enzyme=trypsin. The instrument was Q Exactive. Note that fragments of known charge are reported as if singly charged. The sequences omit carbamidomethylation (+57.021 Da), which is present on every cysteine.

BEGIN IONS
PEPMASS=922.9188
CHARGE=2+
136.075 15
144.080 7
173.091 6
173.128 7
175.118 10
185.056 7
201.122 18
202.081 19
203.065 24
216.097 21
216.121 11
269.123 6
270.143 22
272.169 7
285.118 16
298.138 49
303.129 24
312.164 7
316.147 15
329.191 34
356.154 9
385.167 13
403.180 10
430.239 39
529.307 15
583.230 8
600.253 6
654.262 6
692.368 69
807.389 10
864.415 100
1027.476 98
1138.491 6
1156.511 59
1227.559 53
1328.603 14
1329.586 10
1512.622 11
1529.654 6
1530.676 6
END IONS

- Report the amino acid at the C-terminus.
  It is arginine (R).

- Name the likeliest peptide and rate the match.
  DSISNTAEYGDYVTGPR
Chance of being right: 99%

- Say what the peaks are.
  - imm. Y, 136.075
- int. TA, 173.091
- int. SI-CO, 173.128
- y(1), 175.118
- b(2)-H2O, 185.056
- int. SI, 201.122
- int. SN, 202.081
- b(2), 203.065
- int. NT, 216.097
- y(2), 272.169
- int. SNT-H2O, 285.118
- b(3)-H2O, 298.138
- int. SNT, 303.129
- y(3)-NH3, 312.164
- b(3), 316.147
- y(3), 329.191
- b(4)-H2O, 385.167
- b(4), 403.180
- y(4), 430.239
- y(5), 529.307
- b(6)-H2O, 600.253
- y(6), 692.368
- y(7), 807.389
- y(8), 864.415
- y(9), 1027.476
- y(10), 1156.511
- y(11), 1227.559
- y(12), 1328.603

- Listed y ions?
  y1, y2, y3, y4, y5, y6, y7, y8, y9, y10, y11 and y12.

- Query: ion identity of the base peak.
  m/z 864.415 is y(8): the last 8 residues (GDYVTGPR), charge 1+.